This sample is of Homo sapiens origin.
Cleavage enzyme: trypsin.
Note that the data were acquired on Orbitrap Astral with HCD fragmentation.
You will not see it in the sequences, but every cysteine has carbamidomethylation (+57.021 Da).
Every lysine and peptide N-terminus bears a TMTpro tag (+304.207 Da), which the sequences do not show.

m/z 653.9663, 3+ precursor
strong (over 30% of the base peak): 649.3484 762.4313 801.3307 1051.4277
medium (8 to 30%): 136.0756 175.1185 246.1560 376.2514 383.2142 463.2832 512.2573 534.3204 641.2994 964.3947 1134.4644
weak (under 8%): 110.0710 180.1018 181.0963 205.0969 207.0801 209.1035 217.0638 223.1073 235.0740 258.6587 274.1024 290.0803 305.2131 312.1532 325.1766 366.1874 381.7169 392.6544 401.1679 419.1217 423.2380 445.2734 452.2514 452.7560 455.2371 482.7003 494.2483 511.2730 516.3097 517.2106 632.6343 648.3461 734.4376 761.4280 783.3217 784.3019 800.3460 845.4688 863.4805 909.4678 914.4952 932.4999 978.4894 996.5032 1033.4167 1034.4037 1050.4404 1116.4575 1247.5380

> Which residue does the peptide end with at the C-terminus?
Arginine, i.e. R.

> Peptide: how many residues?
Residue count: 14.

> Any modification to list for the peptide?
The answer is yes: oxidation on M6.

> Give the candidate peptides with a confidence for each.
ASADLM[+15.9949]SYCEEHAR
Certainty: near certain
Could also be: n/a

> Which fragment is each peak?
m/z 110.0710: Imm-H
m/z 136.0756: Imm-Y
m/z 175.1185: y1
m/z 207.0801: int(M[+15.9949]S-CO)
m/z 209.1035: int(HA)
m/z 217.0638: int(M[+15.9949]S-H2O)
m/z 235.0740: int(M[+15.9949]S)
m/z 246.1560: y2
m/z 274.1024: int(SAD)
m/z 290.0803: int(CE)
m/z 305.2131: whole tag
m/z 366.1874: y3-NH3
m/z 376.2514: b1
m/z 383.2142: y3
m/z 392.6544: y6-NH3++
m/z 401.1679: y6++
m/z 419.1217: int(CEE)
m/z 445.2734: b2-H2O
m/z 463.2832: b2
m/z 482.7003: y7++
m/z 494.2483: y4-H2O
m/z 512.2573: y4
m/z 516.3097: b3-H2O
m/z 517.2106: y8-H2O++
m/z 534.3204: b3
m/z 632.6343: precursor-CH4SO+++
m/z 641.2994: y5
m/z 649.3484: b4
m/z 734.4376: a5
m/z 762.4313: b5
m/z 783.3217: y6-H2O
m/z 784.3019: y6-NH3
m/z 801.3307: y6
m/z 845.4688: b6-CH4SO
m/z 909.4678: b6
m/z 932.4999: b7-CH4SO
m/z 964.3947: y7
m/z 978.4894: b7-H2O
m/z 996.5032: b7
m/z 1033.4167: y8-H2O
m/z 1034.4037: y8-NH3
m/z 1051.4277: y8
m/z 1134.4644: y9-CH4SO

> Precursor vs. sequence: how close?
Calculation gives m/z 653.9668, hence an error of -0.8 ppm.

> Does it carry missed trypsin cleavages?
Zero.

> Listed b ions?
b1, b2, b3, b4, b5, b6 and b7.